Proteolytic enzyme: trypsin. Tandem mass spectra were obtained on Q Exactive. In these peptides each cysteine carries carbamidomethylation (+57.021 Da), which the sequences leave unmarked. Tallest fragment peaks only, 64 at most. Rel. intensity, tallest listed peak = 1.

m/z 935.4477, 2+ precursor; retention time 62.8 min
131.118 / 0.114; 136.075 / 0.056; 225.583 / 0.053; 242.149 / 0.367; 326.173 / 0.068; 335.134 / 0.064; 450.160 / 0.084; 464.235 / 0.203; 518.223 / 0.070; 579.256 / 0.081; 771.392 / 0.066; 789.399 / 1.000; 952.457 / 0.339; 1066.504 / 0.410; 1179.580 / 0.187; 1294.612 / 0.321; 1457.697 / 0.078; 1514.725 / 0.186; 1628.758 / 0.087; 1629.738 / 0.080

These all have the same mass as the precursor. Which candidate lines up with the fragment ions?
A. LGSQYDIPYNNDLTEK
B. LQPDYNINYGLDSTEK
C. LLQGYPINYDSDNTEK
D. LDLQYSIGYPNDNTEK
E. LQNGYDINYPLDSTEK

Answer: E

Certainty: 0.99
What each peak is: immonium Y at 136.075, b2 at 242.149, int. PLD at 326.173, int. NGY at 335.134, int. NGYD at 450.160, y4 at 464.235, y5 at 579.256, y7-H2O at 771.392, y7 at 789.399, y8 at 952.457, y9 at 1066.504, y10 at 1179.580, y11 at 1294.612, y12 at 1457.697, y13 at 1514.725, y14 at 1628.758